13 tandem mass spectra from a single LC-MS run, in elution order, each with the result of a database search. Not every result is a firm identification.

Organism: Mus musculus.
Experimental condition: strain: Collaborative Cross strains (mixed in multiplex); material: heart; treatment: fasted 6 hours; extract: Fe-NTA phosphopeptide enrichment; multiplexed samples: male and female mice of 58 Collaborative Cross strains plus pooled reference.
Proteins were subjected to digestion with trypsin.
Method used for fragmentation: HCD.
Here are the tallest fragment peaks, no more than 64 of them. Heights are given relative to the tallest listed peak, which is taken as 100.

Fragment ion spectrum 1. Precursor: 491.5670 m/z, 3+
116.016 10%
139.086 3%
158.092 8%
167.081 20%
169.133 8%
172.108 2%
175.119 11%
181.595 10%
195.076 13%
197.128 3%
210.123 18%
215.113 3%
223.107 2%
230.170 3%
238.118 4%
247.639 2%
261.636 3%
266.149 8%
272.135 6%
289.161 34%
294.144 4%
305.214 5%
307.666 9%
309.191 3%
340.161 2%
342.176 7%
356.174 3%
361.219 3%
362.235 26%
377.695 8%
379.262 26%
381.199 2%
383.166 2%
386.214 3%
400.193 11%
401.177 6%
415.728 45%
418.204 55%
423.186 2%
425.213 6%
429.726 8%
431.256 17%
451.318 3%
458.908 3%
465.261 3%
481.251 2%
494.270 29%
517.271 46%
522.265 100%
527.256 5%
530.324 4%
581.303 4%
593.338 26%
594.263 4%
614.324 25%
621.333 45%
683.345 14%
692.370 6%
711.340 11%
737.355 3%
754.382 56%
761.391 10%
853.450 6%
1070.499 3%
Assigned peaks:
  175.12 y1+ +R
  289.16 y3+ +GG
  418.20 y4+ +E
  517.27 y5+ +V
  614.32 y6+ +P
  307.67 y6++
  362.24 b1+ +[+304.2071]-G
  522.27 b2+ +C[+57.0215]
  621.33 b3+ +V
  692.37 b4+ +A
  158.09 y1-NH3+
  215.11 y2-NH3+
  272.14 y3-NH3+
  400.19 y4-H2O+
  401.18 y4-NH3+
  683.35 y7-H3PO4+
  342.18 y7-H3PO4++
  754.38 y8-H3PO4+
  377.70 y8-H3PO4++
  853.45 y9-H3PO4+
  761.39 b5-H3PO4+
  494.27 a2+
  593.34 a3+
  458.91 prec-H3PO4+++
  169.13 int. PV-CO
  197.13 int. PV
  305.21 intact tag
Putative peptide: [+304.2071]-GC[+57.0215]VAS[+79.9663]PVEGGR, 99%
Modified residues: a TMTpro tag on the N-terminus, carbamidomethylation on C2 and phosphorylation on S5; Explained intensity: 68%; Bonds covered: 9 of 10; Order not fixed by the main ion series: none

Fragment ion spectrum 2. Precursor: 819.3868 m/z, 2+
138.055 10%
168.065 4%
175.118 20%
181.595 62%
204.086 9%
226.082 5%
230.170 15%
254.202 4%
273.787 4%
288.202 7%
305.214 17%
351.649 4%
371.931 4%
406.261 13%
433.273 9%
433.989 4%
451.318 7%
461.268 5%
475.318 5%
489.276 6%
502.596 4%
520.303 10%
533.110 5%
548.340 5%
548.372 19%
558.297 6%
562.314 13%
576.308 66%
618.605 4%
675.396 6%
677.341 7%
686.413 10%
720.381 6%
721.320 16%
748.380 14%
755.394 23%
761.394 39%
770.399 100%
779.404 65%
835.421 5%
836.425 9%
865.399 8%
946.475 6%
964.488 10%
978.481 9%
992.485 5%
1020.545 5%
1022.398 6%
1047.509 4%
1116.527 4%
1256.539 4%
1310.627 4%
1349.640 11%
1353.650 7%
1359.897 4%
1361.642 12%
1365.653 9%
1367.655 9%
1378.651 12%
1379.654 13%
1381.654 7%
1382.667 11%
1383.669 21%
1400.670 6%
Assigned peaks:
  175.12 y1+ +R
  288.20 y2+ +L
  489.28 y4+ +SN
  576.31 y5+ +S
  865.40 y8+ +SSD
  978.48 y9+ +L
  406.26 b1+ +[+304.2071]-T
  558.30 y5-H2O+
  1047.51 y10-H3PO4+
  562.31 b3-H3PO4+
  675.40 b4-H3PO4+
  964.49 b7-H3PO4+
  770.40 prec-H3PO4++
  305.21 intact tag
Putative peptide: [+304.2071]-TSS[+79.9663]LSSDSSNLR, 85% or [+304.2071]-TS[+79.9663]SLSSDSSNLR, 10%
Localization is not certain.
Modified residues: a TMTpro tag on the N-terminus and phosphorylation on S3; Explained intensity: 34%; Bonds covered: 7 of 11; Order not fixed by the main ion series: S2-S3, S5-D7, S9-N10

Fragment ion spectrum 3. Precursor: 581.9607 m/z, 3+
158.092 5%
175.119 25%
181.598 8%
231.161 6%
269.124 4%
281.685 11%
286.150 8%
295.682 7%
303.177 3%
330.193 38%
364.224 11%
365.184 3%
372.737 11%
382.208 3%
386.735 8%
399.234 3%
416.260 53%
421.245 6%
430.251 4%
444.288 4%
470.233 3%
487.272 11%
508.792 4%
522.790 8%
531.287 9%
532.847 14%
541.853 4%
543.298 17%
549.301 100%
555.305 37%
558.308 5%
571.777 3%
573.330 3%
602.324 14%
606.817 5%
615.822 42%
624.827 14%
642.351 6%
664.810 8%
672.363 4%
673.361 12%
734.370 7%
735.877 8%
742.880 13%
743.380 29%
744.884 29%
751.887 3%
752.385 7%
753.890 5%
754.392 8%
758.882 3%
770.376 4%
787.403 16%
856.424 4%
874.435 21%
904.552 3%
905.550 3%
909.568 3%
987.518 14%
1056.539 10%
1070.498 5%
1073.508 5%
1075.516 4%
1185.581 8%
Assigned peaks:
  175.12 y1+ +R
  303.18 y2+ +Q
  416.26 y3+ +L
  531.29 y4+ +D
  602.32 y5+ +A
  673.36 y6+ +A
  787.40 y7+ +N
  874.44 y8+ +S
  987.52 y9+ +L
  231.16 b1++ +[+304.2071]-R
  295.68 b2++ +E
  571.78 b7++
  664.81 b9++ +AD
  158.09 y1-NH3+
  286.15 y2-NH3+
  399.23 y3-NH3+
  770.38 y7-NH3+
  856.42 y8-H2O+
  1056.54 y10-H3PO4+
  1185.58 y11-H3PO4+
  573.33 b2-NH3+
  330.19 b3-H3PO4++
  386.74 b4-H3PO4++
  430.25 b5-H3PO4++
  470.23 b5-H2O++
  487.27 b6-H3PO4++
  522.79 b7-H3PO4++
  558.31 b8-H3PO4++
  615.82 b9-H3PO4++
  672.36 b10-H3PO4++
  549.30 prec-H3PO4+++
Putative peptide: [+304.2071]-RES[+79.9663]LSNAADLQR, 99%
Modified residues: a TMTpro tag on the N-terminus and phosphorylation on S3; Explained intensity: 61%; Bonds covered: 11 of 11; Order not fixed by the main ion series: none

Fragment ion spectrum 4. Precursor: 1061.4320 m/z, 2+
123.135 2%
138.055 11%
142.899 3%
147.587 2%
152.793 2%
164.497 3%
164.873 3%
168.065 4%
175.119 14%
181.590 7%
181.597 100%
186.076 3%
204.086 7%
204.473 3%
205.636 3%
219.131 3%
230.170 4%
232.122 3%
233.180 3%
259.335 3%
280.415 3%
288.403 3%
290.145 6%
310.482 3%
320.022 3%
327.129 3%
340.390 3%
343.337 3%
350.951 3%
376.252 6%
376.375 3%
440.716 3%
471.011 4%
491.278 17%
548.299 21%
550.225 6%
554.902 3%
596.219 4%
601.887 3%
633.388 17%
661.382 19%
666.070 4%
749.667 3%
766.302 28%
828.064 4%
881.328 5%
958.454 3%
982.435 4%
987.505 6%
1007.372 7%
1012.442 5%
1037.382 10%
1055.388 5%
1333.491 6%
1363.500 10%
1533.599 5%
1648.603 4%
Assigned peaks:
  175.12 y1+ +R
  290.15 y2+ +D
  550.23 y4+ +ME
  766.30 y6+ +SE
  881.33 y7+ +D
  376.25 b1+ +[+304.2071]-A
  491.28 b2+ +D
  548.30 b3+ +G
  661.38 b4+ +I
  987.51 b7+ +PND
  1037.38 y9-H3PO4+
  1363.50 y12-H3PO4+
  1533.60 y14-H3PO4+
  633.39 a4+
  1012.44 prec-H3PO4++
  327.13 int. PND
Putative peptide: [+304.2071]-ADGIPNDSS[+79.9663]DSEMEDR, 50% or [+304.2071]-ADGIPNDS[+79.9663]SDSEMEDR, 50%
Localization is not certain.

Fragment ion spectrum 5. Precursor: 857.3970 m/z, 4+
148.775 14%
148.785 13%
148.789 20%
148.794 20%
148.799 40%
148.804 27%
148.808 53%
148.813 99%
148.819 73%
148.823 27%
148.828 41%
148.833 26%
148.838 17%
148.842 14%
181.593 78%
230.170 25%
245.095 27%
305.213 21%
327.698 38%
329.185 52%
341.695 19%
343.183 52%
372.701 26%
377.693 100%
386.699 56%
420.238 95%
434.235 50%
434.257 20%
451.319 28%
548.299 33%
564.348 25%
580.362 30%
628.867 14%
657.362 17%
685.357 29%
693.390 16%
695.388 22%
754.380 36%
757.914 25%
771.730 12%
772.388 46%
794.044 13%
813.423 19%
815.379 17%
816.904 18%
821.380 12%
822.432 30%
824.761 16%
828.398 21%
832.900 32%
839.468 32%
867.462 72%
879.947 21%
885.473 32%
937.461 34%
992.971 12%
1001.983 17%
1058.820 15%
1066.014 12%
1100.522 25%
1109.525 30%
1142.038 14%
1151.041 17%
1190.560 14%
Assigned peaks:
  451.32 y1+ +K[+304.2071]
  580.36 y2+ +E
  695.39 y3+ +D
  564.35 y4++ +K[+304.2071]
  628.87 y5++ +E
  693.39 y6++ +E
  757.91 y7++ +E
  822.43 y8++ +E
  879.95 y9++ +D
  937.46 y10++ +D
  1001.98 y11++ +E
  1066.01 y12++ +Q
  434.26 b1+ +[+304.2071]-E
  548.30 b3+ +GG
  685.36 b4+ +H
  343.18 b4++
  772.39 b5+ +S
  386.70 b5++
  885.47 b6+ +L
  813.42 y8-H2O++
  992.97 y11-H2O++
  1100.52 y13-H3PO4++
  754.38 b5-H2O+
  377.69 b5-H2O++
  867.46 b6-H2O+
  434.24 b6-H2O++
  657.36 a4+
  832.90 prec-H3PO4++++
  245.10 int. PM[+15.9949]
  305.21 intact tag
Putative peptide: [+304.2071]-EGGHSLPM[+15.9949]S[+79.9663]QEDDEEEEK[+304.2071]DEK[+304.2071], 95%
Modified residues: a TMTpro tag on the N-terminus, oxidation on M8, phosphorylation on S9, a TMTpro tag on K18 and a TMTpro tag on K21; Explained intensity: 48%; Bonds covered: 17 of 20; Order not fixed by the main ion series: P7-S9

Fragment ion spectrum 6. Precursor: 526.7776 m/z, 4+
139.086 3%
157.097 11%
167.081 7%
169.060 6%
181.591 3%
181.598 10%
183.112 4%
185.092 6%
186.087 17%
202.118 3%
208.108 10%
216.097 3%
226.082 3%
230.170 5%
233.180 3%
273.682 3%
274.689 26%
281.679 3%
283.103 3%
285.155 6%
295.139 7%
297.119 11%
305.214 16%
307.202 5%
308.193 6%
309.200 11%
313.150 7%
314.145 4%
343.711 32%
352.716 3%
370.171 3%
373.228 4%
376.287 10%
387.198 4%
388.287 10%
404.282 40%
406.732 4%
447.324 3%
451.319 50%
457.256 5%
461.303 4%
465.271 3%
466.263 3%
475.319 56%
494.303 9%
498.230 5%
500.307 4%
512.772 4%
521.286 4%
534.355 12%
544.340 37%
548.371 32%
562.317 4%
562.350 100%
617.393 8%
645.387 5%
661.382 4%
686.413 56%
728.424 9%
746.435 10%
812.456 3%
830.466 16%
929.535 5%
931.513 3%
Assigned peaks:
  451.32 y1+ +K[+304.2071]
  548.37 y2+ +P
  274.69 y2++
  404.28 b1+ +[+304.2071]-V
  475.32 b2+ +A
  562.35 b3+ +S
  746.44 b5+ +PS
  931.51 b7+ +QG
  617.39 y3-H3PO4+
  309.20 y3-H3PO4++
  352.72 y4-H3PO4++
  544.34 b3-H2O+
  728.42 b5-H2O+
  376.29 a1+
  447.32 a2+
  534.36 a3+
  157.10 int. VG
  167.08 int. SP-H2O
  185.09 int. SP
  186.09 int. QG
  216.10 int. SQ
  285.16 int. GQV
  295.14 int. PSQ-H2O
  313.15 int. PSQ
  314.15 int. QGQ
  370.17 int. PSQG
  498.23 int. PSQGQ
  305.21 intact tag
Putative peptide: [+304.2071]-VASPSQGQVGSSS[+79.9663]PK[+304.2071], 98%
Modified residues: a TMTpro tag on the N-terminus, phosphorylation on S13 and a TMTpro tag on K15; Explained intensity: 66%; Bonds covered: 7 of 14; Order not fixed by the main ion series: P4-S5, Q6-G7, Q8-S13

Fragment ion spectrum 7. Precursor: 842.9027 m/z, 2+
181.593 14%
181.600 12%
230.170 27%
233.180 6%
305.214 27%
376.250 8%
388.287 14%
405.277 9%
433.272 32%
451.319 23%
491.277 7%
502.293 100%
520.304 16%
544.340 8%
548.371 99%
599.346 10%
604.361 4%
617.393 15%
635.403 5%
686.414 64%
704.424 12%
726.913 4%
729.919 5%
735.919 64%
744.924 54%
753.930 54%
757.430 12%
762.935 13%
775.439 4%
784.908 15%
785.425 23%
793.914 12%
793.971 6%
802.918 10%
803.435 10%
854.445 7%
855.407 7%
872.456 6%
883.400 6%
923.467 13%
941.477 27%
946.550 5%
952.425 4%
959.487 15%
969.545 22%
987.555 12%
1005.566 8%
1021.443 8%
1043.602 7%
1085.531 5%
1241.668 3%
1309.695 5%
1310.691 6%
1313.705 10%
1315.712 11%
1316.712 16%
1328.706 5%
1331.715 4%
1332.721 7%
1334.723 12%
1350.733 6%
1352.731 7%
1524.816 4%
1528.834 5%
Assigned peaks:
  451.32 y1+ +K[+304.2071]
  548.37 y2+ +P
  1085.53 y6+
  433.27 b1+ +[+304.2071]-Q
  883.40 b4+ +S[+79.9663]PW
  617.39 y3-H3PO4+
  704.42 y4-H3PO4+
  987.56 y6-H3PO4+
  502.29 b2-H3PO4+
  599.35 b3-H3PO4+
  785.43 b4-H3PO4+
  872.46 b5-H3PO4+
  952.43 b5-H2O+
  405.28 a1+
  855.41 a4+
  793.91 prec-H3PO4++
  305.21 intact tag
Putative peptide: [+304.2071]-QS[+79.9663]PWSS[+79.9663]PK[+304.2071], 85% or [+304.2071]-QS[+79.9663]PWS[+79.9663]SPK[+304.2071], 10%
Localization is not certain.
Modified residues: a TMTpro tag on the N-terminus, phosphorylation on S2, phosphorylation on S6 and a TMTpro tag on K8; Explained intensity: 38%; Bonds covered: 5 of 7; Order not fixed by the main ion series: P3-W4, S5-S6

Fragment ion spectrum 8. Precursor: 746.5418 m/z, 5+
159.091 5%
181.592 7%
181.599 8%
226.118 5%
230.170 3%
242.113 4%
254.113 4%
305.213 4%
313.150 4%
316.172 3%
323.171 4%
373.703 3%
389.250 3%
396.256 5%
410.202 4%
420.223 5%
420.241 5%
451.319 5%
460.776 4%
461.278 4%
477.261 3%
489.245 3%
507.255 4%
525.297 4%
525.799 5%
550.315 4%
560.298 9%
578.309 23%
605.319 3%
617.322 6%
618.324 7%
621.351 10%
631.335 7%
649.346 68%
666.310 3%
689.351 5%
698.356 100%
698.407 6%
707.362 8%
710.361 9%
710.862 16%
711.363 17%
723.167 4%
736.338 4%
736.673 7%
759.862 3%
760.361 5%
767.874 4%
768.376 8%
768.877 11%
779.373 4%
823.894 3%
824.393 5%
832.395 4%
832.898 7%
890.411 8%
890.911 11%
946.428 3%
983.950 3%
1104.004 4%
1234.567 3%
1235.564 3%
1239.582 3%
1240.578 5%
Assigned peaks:
  451.32 y1+ +K[+304.2071]
  396.26 y4++ +SPR
  460.78 y5++ +E
  525.30 y6++ +E
  666.31 y8++ +S[+79.9663]D
  420.24 b1+ +[+304.2071]-D
  477.26 b2+ +G
  578.31 b3+ +T
  649.35 b4+ +A
  617.32 y8-H3PO4++
  710.36 y9-H3PO4++
  767.87 y10-H3PO4++
  832.40 y11-H3PO4++
  560.30 b3-H2O+
  631.34 b4-H2O+
  550.32 a3+
  621.35 a4+
  242.11 int. SPG
  313.15 int. PQS
  323.17 int. PPQ
  410.20 int. PPQS
  420.22 int. PPPQ
  507.26 int. PPPQS
  159.09 imm. W
  305.21 intact tag
  461.28 y5++ isotope
  525.80 y6++ isotope
Putative peptide: [+304.2071]-DGTAPPPQSPSSPGSGQDEDWS[+79.9663]DEESPRK[+304.2071], 90%
Modified residues: a TMTpro tag on the N-terminus, phosphorylation on S22 and a TMTpro tag on K29; Explained intensity: 41%; Bonds covered: 9 of 28; Order not fixed by the main ion series: P5-W21, S22-D23, S26-R28

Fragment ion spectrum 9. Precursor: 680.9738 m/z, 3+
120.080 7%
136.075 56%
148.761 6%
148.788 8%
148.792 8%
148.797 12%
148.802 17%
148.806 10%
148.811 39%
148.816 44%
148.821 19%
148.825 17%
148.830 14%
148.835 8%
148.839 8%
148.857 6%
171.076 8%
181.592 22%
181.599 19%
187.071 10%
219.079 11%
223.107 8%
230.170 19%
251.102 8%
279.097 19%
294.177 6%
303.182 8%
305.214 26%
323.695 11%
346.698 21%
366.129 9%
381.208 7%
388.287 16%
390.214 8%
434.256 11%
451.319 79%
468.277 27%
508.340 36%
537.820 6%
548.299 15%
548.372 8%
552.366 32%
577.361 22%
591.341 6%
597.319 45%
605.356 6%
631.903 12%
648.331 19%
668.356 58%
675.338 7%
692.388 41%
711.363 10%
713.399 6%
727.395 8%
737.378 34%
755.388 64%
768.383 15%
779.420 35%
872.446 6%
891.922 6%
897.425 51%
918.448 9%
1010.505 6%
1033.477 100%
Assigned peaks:
  451.32 y1+ +K[+304.2071]
  508.34 y2+ +G
  675.34 y3+ +S[+79.9663]
  468.28 b1+ +[+304.2071]-Y
  597.32 b2+ +E
  668.36 b3+ +A
  755.39 b4+ +S
  918.45 b5+ +Y
  1033.48 b6+ +D
  577.36 y3-H3PO4+
  692.39 y4-H3PO4+
  346.70 y4-H3PO4++
  779.42 y5-H3PO4+
  390.21 y5-H3PO4++
  737.38 b4-H2O+
  727.40 a4+
  219.08 int. MS
  223.11 int. SY-CO
  251.10 int. SY
  279.10 int. YD
  366.13 int. SYD
  136.08 imm. Y
  305.21 intact tag
Putative peptide: [+304.2071]-YEASYDMSDS[+79.9663]GK[+304.2071], 99%
Modified residues: a TMTpro tag on the N-terminus, phosphorylation on S10 and a TMTpro tag on K12; Explained intensity: 56%; Bonds covered: 9 of 11; Order not fixed by the main ion series: M7-D9

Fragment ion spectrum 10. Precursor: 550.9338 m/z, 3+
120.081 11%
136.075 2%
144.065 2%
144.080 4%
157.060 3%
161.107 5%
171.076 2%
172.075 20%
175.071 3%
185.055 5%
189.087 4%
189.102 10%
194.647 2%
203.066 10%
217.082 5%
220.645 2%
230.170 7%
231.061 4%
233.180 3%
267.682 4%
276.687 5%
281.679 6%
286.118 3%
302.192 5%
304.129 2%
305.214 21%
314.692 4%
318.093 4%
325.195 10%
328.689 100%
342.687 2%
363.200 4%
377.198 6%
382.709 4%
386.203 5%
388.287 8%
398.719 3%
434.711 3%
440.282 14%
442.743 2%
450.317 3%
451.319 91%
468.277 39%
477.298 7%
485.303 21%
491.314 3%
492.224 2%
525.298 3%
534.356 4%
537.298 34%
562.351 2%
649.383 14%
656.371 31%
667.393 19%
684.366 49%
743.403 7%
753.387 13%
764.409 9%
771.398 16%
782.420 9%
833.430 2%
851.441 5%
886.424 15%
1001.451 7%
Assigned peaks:
  451.32 y1+ +K[+304.2071]
  276.69 y2++ +T
  667.39 y3+ +D
  782.42 y4+ +D
  468.28 b1+ +[+304.2071]-Y
  534.36 y2-H2O+
  267.68 y2-H2O++
  649.38 y3-H2O+
  325.20 y3-H2O++
  764.41 y4-H2O+
  382.71 y4-H2O++
  851.44 y5-H2O+
  537.30 b2-H3PO4+
  684.37 b3-H3PO4+
  771.40 b4-H3PO4+
  886.42 b5-H3PO4+
  1001.45 b6-H3PO4+
  440.28 a1+
  175.07 int. SD-CO
  185.06 int. SD-H2O
  189.09 int. DT-CO
  203.07 int. SD
  217.08 int. DT
  231.06 int. DD
  318.09 int. SDD
  120.08 imm. F
  136.08 imm. Y
  305.21 intact tag
Putative peptide: [+304.2071]-YS[+79.9663]FSDDTK[+304.2071], 98%
Modified residues: a TMTpro tag on the N-terminus, phosphorylation on S2 and a TMTpro tag on K8; Explained intensity: 57%; Bonds covered: 5 of 7; Order not fixed by the main ion series: S2-S4

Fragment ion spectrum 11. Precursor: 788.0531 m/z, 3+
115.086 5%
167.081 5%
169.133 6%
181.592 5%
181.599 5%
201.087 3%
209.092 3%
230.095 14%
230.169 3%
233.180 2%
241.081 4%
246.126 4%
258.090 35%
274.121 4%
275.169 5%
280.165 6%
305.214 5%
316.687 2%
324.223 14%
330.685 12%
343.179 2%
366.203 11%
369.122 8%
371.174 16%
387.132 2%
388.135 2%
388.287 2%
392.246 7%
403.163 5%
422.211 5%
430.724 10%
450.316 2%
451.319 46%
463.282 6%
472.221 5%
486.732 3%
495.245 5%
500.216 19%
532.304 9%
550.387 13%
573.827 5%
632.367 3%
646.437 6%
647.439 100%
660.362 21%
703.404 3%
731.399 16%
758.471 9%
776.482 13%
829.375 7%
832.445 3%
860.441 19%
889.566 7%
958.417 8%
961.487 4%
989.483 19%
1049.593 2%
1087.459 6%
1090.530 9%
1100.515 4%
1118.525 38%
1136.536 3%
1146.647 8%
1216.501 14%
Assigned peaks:
  451.32 y1+ +K[+304.2071]
  550.39 y2+ +V
  647.44 y3+ +P
  324.22 y3++
  776.48 y4+ +E
  889.57 y5+ +L
  1049.59 y6+ +C[+57.0215]
  1146.65 y7+ +P
  573.83 y7++
  392.25 b1+ +[+304.2071]-S
  463.28 b2+ +A
  829.38 b5+ +S[+79.9663]QA
  958.42 b6+ +E
  1087.46 b7+ +E
  1216.50 b8+ +E
  758.47 y4-H2O+
  532.30 b3-H3PO4+
  660.36 b4-H3PO4+
  731.40 b5-H3PO4+
  860.44 b6-H3PO4+
  989.48 b7-H3PO4+
  1118.53 b8-H3PO4+
  201.09 int. AE
  230.10 int. PC[+57.0215]-CO
  246.13 int. C[+57.0215]L-CO
  258.09 int. PC[+57.0215]
  274.12 int. C[+57.0215]L
  369.12 int. EPC[+57.0215]-H2O
  371.17 int. PC[+57.0215]L
  387.13 int. EPC[+57.0215]
  388.14 int. EEE
  403.16 int. C[+57.0215]LE
  500.22 int. EPC[+57.0215]L
  305.21 intact tag
Putative peptide: [+304.2071]-SAS[+79.9663]QAEEEPC[+57.0215]LEPVK[+304.2071], 99%
Modified residues: a TMTpro tag on the N-terminus, phosphorylation on S3, carbamidomethylation on C10 and a TMTpro tag on K15; Explained intensity: 78%; Bonds covered: 12 of 14; Order not fixed by the main ion series: S3-A5

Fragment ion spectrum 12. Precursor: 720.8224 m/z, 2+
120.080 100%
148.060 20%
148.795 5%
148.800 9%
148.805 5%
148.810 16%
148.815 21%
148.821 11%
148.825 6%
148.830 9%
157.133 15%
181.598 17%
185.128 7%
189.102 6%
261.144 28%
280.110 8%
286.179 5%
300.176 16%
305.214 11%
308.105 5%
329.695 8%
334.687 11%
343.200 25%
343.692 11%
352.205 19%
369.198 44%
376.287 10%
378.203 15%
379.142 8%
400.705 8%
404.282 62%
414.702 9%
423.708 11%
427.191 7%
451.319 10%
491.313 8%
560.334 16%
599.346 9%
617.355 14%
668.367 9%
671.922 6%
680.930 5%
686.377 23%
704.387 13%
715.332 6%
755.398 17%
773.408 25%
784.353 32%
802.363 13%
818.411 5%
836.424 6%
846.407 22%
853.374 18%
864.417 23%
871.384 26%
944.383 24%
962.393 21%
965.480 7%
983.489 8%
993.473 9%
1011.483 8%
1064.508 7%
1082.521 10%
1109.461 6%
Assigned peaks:
  148.06 y1+ +E
  261.14 y2+ +L
  404.28 b1+ +[+304.2071]-V
  491.31 b2+ +S
  715.33 b4+ +S[+79.9663]G
  802.36 b5+ +S
  962.39 b6+ +C[+57.0215]
  1109.46 b7+ +F
  560.33 b3-H3PO4+
  617.36 b4-H3PO4+
  704.39 b5-H3PO4+
  784.35 b5-H2O+
  864.42 b6-H3PO4+
  944.38 b6-H2O+
  1011.48 b7-H3PO4+
  1082.52 b8-H3PO4+
  376.29 a1+
  157.13 int. AL-CO
  185.13 int. AL
  280.11 int. C[+57.0215]F-CO
  308.11 int. C[+57.0215]F
  379.14 int. C[+57.0215]FA
  120.08 imm. F
  305.21 intact tag
Putative peptide: [+304.2071]-VSS[+79.9663]GSC[+57.0215]FALE, 98%
Modified residues: a TMTpro tag on the N-terminus, phosphorylation on S3 and carbamidomethylation on C6; Explained intensity: 48%; Bonds covered: 8 of 9; Order not fixed by the main ion series: S3-G4

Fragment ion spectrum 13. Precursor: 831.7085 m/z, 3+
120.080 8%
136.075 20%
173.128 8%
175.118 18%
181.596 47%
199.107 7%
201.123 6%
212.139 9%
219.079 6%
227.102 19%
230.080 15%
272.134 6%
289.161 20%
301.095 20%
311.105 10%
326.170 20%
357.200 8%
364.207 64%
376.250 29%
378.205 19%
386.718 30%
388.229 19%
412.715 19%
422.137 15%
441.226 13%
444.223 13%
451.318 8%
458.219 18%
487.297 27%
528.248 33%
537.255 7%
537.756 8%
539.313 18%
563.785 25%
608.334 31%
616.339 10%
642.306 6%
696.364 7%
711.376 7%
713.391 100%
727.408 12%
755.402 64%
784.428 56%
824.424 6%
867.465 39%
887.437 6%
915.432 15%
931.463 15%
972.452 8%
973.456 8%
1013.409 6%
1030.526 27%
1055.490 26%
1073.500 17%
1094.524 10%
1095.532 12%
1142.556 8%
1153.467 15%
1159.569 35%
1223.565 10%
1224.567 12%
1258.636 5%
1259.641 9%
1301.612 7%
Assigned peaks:
  175.12 y1+ +R
  289.16 y2+ +N
  388.23 y3+ +V
  487.30 y4+ +V
  616.34 y5+ +E
  713.39 y6+ +P
  357.20 y6++
  784.43 y7+ +A
  931.46 y8+ +M[+15.9949]
  1094.52 y9+ +Y
  1223.57 y10+ +E
  376.25 b1+ +[+304.2071]-A
  539.31 b2+ +Y
  1013.41 b5+ +S[+79.9663]FC[+57.0215]
  272.13 y2-NH3+
  696.36 y6-NH3+
  867.47 y8-CH4SO+
  1030.53 y9-CH4SO+
  1159.57 y10-CH4SO+
  1258.64 y11-CH4SO+
  608.33 b3-H3PO4+
  755.40 b4-H3PO4+
  915.43 b5-H3PO4+
  972.45 b6-H3PO4+
  1073.50 b7-H3PO4+
  1153.47 b7-H2O+
  1301.61 b9-H3PO4+
  173.13 int. TV-CO
  199.11 int. PE-CO
  201.12 int. TV
  219.08 int. M[+15.9949]A
  227.10 int. PE
  311.11 int. YM[+15.9949]
  326.17 int. PEV
  120.08 imm. F
  136.08 imm. Y
  973.46 b6-H3PO4+ isotope
  1095.53 y9+ isotope
  1224.57 y10+ isotope
Putative peptide: [+304.2071]-AYS[+79.9663]FC[+57.0215]GTVEYM[+15.9949]APEVVNR, 99%
Modified residues: a TMTpro tag on the N-terminus, phosphorylation on S3, carbamidomethylation on C5 and oxidation on M11; Explained intensity: 63%; Bonds covered: 13 of 17; Order not fixed by the main ion series: S3-C5, G6-V8